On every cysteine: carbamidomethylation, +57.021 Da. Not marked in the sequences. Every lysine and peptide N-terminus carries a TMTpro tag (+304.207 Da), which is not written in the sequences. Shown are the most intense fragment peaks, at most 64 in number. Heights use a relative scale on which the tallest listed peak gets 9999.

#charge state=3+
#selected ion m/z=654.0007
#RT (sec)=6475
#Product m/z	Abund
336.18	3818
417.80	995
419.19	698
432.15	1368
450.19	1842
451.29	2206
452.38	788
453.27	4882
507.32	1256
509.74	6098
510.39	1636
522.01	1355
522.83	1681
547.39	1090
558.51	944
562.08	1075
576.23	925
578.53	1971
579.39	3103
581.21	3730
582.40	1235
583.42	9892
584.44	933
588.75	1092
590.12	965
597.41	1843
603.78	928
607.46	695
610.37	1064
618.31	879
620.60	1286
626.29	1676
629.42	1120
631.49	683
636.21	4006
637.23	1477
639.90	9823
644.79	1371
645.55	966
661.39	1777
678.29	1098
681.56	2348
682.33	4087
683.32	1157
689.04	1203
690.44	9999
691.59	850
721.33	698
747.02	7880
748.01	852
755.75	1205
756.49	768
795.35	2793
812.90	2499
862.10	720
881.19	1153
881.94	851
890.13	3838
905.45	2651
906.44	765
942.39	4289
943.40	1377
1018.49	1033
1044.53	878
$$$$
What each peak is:
- 336.18: y3
- 432.15: y4-H2O
- 450.19: y4
- 509.74: b7++
- 581.21: y5
- 582.40: y5 M+1
- 583.42: b8++
- 639.90: b9++
- 681.56: b10-H2O++
- 682.33: y6
- 683.32: y6 M+1
- 690.44: b10++
- 747.02: b11-H2O++
- 795.35: y7
- 812.90: b12++
- 890.13: b14++
- 905.45: b6
- 906.44: b6 M+1
- 942.39: y8
- 943.40: y8 M+1
- 1018.49: b7
Peptide candidates:
* VSPDMAIFITMNPGY (90%)
PTMs: only the fixed ones
Formula: C83[13C]7H139N17[15N]2O25S2
Calculated mass: 1958.9806 Da
Precursor error: -0.2 ppm
Taxon: Homo sapiens
Cleavage: one end was not made by the enzyme
Order not shown by the fragments: V1-A6, P13-G14

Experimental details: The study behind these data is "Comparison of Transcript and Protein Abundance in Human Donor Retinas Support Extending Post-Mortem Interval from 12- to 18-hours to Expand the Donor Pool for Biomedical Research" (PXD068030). The sample originates from Homo sapiens. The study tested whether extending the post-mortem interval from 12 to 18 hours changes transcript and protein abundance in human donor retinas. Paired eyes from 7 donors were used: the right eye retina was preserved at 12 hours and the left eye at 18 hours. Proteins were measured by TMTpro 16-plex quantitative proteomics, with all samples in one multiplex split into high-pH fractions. Retina punches were lysed in SDS/TEAB by bead beating and sonication, then S-Trap trypsin digested and TMTpro 16-plex labelled. The mixture was split into 20 online high-pH fractions, then run on low-pH 140-min RP LC on an Orbitrap Eclipse with SPS-MS3. Conditions of this sample: material: retina (macular punch inferior to fovea); mixed in multiplex: post-mortem interval 12 h and 18 h, 7 donors; fraction: high pH fraction 30% acetonitrile. Digestion of the proteins employed trypsin. The peptide ions were fragmented by CID; the mass spectrometer was Orbitrap Eclipse. Fragment masses are of low resolution, good to about 0.5 m/z.